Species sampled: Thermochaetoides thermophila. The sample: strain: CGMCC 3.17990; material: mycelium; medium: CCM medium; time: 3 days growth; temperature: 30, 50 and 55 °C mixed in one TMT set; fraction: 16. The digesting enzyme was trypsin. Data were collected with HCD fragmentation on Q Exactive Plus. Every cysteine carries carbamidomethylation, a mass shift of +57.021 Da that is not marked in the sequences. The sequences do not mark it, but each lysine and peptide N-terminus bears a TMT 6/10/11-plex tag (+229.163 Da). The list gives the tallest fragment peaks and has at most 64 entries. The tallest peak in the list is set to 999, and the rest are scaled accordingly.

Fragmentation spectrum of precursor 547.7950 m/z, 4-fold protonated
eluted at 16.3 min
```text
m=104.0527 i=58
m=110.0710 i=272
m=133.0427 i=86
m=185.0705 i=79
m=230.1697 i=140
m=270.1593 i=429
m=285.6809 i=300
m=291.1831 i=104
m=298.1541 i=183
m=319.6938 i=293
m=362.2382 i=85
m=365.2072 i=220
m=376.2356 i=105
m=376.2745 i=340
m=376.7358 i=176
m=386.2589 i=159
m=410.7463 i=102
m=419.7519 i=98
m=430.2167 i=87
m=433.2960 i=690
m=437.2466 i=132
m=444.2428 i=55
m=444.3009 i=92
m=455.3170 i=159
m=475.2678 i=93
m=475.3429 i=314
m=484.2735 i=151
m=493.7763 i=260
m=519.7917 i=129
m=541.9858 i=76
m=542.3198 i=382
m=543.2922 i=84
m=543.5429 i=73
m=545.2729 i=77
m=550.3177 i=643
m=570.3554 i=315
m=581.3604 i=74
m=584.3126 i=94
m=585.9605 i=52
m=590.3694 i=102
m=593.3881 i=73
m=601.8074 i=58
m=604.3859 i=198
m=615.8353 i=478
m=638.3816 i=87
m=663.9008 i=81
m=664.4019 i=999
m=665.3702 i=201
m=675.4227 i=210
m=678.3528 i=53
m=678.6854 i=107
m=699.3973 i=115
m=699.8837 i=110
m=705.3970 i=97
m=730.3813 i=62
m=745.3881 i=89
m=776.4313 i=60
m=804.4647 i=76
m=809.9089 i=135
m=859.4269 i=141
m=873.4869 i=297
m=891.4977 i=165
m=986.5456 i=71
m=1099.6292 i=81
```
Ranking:
#1 RVEDGTVLMVCEHGK [confident, 99%]
Molecular formula: C87[13C]8H160N24[15N]2O28S2 | Mass error: -1.7 ppm | Share of listed intensity explained: 45% | Bond coverage: 10 of 14 | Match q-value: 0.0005 | Source protein: Thioesterase domain-containing protein (CTHT_0030310, G0S3R1) | Protein positions: 154-168 | Protein's organism: Chaetomium thermophilum | Stretches of unproven order: R1-D4, G5-T6
Peak identities: 104.0527: M immonium, 110.0710: H immonium, 133.0427: C(cam) immonium, 230.1697: whole tag, 285.6809: y3^2+, 365.2072: b4^2+, 376.2745: y1, 430.2167: y5^2+, 433.2960: y2, 444.2428: b6^2+, 493.7763: b7^2+, 543.2922: precursor-H2O^4+, 543.5429: precursor-NH3^4+, 545.2729: y7^2+, 550.3177: b8^2+, 570.3554: y3, 585.9605: b13^3+, 601.8074: y8^2+, 615.8353: b9^2+, 665.3702: b10^2+, 699.3973: y4, 730.3813: y11^2+, 745.3881: b11^2+, 809.9089: b12^2+, 859.4269: y5, 986.5456: b7, 1099.6292: b8